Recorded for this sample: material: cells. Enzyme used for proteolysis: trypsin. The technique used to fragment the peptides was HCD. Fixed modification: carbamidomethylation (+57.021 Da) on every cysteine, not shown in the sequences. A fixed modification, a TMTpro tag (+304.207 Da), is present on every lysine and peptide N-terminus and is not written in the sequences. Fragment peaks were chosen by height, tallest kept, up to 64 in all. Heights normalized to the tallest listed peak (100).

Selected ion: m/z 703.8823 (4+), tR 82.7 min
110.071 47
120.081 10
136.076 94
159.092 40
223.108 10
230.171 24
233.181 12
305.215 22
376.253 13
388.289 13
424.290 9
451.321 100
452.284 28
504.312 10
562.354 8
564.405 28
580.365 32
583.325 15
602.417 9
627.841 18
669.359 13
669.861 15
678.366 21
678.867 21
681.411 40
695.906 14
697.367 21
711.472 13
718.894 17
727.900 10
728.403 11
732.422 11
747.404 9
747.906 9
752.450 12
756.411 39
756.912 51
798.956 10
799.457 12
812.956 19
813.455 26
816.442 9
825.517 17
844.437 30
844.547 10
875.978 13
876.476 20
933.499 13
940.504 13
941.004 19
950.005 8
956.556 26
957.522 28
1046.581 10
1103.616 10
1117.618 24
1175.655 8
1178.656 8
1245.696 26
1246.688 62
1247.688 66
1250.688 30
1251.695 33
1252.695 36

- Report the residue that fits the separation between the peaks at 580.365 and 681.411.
  Peak-to-peak difference 101.046; matches threonine (T), residue mass 101.048.

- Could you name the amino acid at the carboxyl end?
  K, lysine.

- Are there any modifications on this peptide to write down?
  Nope.

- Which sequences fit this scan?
  AQIDSNIAHTVGLWSYATEK
Confidence: 0.99
Also possible: none close

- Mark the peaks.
  110.071,Imm-H
136.076,Imm-Y
159.092,Imm-W
305.215,intact tag
376.253,b1
451.321,y1
504.312,b2
562.354,y2-H2O
580.365,y2
627.841,b9 2+
669.359,b10-H2O 2+
669.861,b10-H2O 2+ iso1
678.366,b10 2+
678.867,b10 2+ iso1
681.411,y3
718.894,b11-H2O 2+
727.900,b11 2+
728.403,b11 2+ iso1
732.422,b4
747.404,b12-H2O 2+
747.906,b12-H2O 2+ iso1
752.450,y4
756.411,b12 2+
756.912,b12 2+ iso1
812.956,b13 2+
813.455,b13 2+ iso1
933.499,b6
941.004,b15-NH3 2+
1046.581,b7
1117.618,b8